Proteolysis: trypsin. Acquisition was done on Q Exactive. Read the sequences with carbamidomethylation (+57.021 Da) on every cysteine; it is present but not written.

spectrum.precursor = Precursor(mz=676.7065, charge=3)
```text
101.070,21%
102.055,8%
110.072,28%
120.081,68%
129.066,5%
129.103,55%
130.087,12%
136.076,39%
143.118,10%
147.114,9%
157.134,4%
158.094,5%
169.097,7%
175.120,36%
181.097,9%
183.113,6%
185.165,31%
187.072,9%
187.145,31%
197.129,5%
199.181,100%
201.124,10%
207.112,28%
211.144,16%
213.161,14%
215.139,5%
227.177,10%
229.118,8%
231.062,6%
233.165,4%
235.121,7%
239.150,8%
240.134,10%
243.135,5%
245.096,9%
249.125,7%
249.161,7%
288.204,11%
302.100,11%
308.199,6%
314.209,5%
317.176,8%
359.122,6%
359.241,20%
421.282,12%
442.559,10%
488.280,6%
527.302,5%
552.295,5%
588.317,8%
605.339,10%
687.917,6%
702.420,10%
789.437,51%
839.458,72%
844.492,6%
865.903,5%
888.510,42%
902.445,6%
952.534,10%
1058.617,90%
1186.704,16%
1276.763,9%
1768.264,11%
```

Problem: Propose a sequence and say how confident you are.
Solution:
1. LIDDAGEQKGIVSTLEALR	99%

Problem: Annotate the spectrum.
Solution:
ion	m/z
imm Q	101.070
imm E	102.055
y1-NH3	158.094
y1	175.120
a2	199.181
b2	227.177
y2	288.204
DDA internal	302.100
a3	314.209
DDAG internal	359.122
y3	359.241
y4	488.280
y6	702.420
y7	789.437
y8	888.510
y10	1058.617
y11	1186.704

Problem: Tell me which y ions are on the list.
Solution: y1, y2, y3, y4, y6, y7, y8, y10 and y11.